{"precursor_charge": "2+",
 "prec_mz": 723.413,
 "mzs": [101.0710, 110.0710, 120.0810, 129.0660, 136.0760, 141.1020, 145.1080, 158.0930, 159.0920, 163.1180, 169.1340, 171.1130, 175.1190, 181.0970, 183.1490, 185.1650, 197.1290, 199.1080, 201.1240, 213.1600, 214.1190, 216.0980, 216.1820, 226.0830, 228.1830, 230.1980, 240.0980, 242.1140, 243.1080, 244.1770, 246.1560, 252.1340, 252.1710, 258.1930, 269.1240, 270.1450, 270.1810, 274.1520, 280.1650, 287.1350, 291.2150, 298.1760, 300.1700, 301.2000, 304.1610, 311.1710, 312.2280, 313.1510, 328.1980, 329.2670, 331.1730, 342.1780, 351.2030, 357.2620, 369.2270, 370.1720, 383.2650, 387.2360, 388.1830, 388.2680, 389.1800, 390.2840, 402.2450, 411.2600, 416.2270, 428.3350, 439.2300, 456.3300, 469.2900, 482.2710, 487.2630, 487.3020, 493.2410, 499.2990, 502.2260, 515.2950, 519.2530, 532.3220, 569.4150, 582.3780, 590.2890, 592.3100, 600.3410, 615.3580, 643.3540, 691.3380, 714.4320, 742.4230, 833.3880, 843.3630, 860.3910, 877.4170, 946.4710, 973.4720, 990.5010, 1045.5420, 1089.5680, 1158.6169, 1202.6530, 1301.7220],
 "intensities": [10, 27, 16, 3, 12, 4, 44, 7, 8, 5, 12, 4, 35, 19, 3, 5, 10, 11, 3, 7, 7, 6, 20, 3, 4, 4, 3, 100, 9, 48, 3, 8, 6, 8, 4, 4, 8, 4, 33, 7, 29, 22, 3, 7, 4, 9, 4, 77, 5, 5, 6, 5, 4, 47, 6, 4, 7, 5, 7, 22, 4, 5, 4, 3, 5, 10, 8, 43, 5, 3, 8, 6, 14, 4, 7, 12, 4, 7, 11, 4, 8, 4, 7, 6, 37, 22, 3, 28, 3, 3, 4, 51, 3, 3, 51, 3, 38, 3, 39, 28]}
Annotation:
y1 175.12
y2 304.16
y4 519.25
y5 590.29
y6 691.34
y7 877.42
y8 990.50
y9 1089.57
y10 1202.65
b1 244.18
b2 357.26
b3 456.33
b4 569.42
y1-NH3 158.09
y2-NH3 287.14
y3-NH3 388.18
y4-NH3 502.23
y7-NH3 860.39
y8-NH3 973.47
a1 216.18
a2 329.27
a3 428.34
Imm-W 159.09
whole tag 145.11
Sequence: [iTRAQ4plex]-VIVLWTANTER
Confidence: 0.99
PTMs: an iTRAQ 4-plex tag on the N-terminus; Formula: C63[13C]3H108N17[15N]O18; Share of listed intensity explained: 40%; Bonds covered: 9 of 10; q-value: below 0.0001; From protein: Inositol-3-phosphate synthase 1 (Isyna1, Q9JHU9); Position in protein: 223-233; Species: Mus musculus; Neutral mass: 1444.811 Da

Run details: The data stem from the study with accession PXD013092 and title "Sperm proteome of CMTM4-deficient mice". Sample species: Mus musculus. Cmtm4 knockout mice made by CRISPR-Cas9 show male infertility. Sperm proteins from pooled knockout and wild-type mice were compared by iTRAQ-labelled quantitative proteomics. Experimental condition: material: sperm; itraq mix: Cmtm4 knockout and wild type. Enzymatic digestion was performed using trypsin. MS instrument: Q Exactive.